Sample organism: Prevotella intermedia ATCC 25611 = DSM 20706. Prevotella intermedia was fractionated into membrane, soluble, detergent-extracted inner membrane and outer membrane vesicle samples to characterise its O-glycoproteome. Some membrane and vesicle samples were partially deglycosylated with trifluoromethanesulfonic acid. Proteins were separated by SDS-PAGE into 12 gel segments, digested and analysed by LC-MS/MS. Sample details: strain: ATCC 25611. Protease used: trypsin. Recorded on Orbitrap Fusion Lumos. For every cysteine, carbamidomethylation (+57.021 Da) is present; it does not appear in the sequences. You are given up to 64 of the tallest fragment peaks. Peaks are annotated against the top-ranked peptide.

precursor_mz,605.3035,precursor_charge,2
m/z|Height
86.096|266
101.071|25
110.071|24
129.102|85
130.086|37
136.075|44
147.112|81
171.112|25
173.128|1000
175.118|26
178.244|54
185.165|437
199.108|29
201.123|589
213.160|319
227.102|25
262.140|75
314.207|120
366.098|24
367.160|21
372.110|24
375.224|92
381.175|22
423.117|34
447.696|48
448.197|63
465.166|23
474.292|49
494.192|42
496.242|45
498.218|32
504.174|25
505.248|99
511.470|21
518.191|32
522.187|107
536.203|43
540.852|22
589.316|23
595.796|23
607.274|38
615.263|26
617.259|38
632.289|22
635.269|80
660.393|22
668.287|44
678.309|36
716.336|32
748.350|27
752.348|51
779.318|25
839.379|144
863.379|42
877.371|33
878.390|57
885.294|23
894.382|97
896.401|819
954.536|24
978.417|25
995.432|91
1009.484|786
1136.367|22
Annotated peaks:
immonium L/I 86.10
y1-H2O 129.10
y1-NH3 130.09
y1 147.11
IG internal 171.11
a2 173.13
VI-CO internal 185.17
b2 201.12
VI internal 213.16
y2 262.14
b3 314.21
SM[Dioxidation]D internal 366.10
y3 375.22
GSM[Dioxidation]D internal 423.12
SM[Dioxidation]DV internal 465.17
y4 474.29
y9-H2O^2+ 496.24
y9^2+ 505.25
y5 589.32
y6 752.35
y7 839.38
y8-H2O 878.39
y8 896.40
y9 1009.48
Rank 1: TVIGSM[Dioxidation]DVIDK 90%
PTMs: dioxidation on M6
Chemical formula: C50H88N12O20S
Monoisotopic mass: 1208.5959 Da
Precursor error: -2.8 ppm
Bond coverage: 9 of 10
Precursor neutral mass: 1208.592 Da
Residues whose order the peaks leave open: T1-V2